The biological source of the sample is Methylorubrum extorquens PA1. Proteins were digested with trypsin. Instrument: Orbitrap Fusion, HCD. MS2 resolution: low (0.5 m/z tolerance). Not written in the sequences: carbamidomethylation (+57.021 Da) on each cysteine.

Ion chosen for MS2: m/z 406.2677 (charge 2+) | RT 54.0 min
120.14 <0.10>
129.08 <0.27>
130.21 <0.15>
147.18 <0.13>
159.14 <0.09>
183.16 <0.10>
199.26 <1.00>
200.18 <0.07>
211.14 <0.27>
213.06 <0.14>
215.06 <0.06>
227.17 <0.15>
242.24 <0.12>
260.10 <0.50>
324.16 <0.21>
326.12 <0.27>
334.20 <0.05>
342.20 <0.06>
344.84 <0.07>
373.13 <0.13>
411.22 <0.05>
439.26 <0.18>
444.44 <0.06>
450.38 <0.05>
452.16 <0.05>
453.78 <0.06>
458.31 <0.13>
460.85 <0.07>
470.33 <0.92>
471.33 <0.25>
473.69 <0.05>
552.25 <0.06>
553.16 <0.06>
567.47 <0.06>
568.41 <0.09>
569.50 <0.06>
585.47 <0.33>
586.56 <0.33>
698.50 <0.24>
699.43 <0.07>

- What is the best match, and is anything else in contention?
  {"ILDPILK": "high"}

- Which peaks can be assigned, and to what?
  y1-H2O 129.08, y1 147.18, a2 199.26, b2 227.17, y2-H2O 242.24, y2 260.10, b3-H2O 324.16, b3 342.20, y3 373.13, a4 411.22, b4 439.26, y4 470.33, y4 iso1 471.33, b5 552.25, y5-H2O 567.47, y5-NH3 568.41, y5 585.47, y6 698.50, y6 iso1 699.43

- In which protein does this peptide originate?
  3-phosphoshikimate 1-carboxyvinyltransferase (aroA, B7KZL6), residues 134 to 140.

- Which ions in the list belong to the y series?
  y1, y2, y3, y4, y5 and y6.

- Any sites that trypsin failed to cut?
  No.

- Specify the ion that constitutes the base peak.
  m/z 199.26 is labelled a2, which refers to the first 2 residues (IL), charge 1+, minus CO.